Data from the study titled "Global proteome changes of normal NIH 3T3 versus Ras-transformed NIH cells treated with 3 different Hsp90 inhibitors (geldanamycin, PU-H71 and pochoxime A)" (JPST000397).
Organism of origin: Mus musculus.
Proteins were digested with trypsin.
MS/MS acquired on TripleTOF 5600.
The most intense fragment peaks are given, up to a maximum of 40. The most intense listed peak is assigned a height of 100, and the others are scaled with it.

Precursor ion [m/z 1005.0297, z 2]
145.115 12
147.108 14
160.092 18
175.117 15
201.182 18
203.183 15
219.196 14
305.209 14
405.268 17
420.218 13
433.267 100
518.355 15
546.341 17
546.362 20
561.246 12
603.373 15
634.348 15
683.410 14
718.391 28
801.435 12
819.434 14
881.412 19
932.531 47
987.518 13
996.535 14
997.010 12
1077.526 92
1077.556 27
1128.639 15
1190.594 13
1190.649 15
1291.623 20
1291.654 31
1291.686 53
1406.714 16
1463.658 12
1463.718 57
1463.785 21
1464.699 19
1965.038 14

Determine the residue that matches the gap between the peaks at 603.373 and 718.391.
Taking the difference yields 115.018, in agreement with aspartate (D), residue mass 115.027.

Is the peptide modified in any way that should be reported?
Yes. What should be reported: an iTRAQ 8-plex tag on the N-terminus and carbamidomethylation on C10.

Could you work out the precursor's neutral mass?
2008.045 Da, i.e. (m/z − 1.00728) × 2.

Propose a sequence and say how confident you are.
[+304.2054]-QIGDTLPVSC[+57.0215]TISASR, very strong

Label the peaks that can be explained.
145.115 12 ?
147.108 14 ?
160.092 18 ?
175.117 15 y1
201.182 18 ?
203.183 15 ?
219.196 14 ?
305.209 14 intact tag
405.268 17 a1
420.218 13 y4
433.267 100 b1
518.355 15 a2
546.341 17 ?
546.362 20 b2
561.246 12 ?
603.373 15 b3
634.348 15 y6
683.410 14 ?
718.391 28 b4
801.435 12 b5-H2O
819.434 14 b5
881.412 19 y8
932.531 47 b6
987.518 13 ?
996.535 14 precursor-NH3²⁺
997.010 12 ?
1077.526 92 y10
1077.556 27 ?
1128.639 15 b8
1190.594 13 y11
1190.649 15 ?
1291.623 20 ?
1291.654 31 y12
1291.686 53 ?
1406.714 16 y13
1463.658 12 ?
1463.718 57 y14
1463.785 21 ?
1464.699 19 ?
1965.038 14 ?

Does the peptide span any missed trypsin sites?
It has none.

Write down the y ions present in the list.
y1, y4, y6, y8, y10, y11, y12, y13 and y14.

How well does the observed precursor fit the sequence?
m/z (calc) = 1005.0356; error = -5.8 ppm.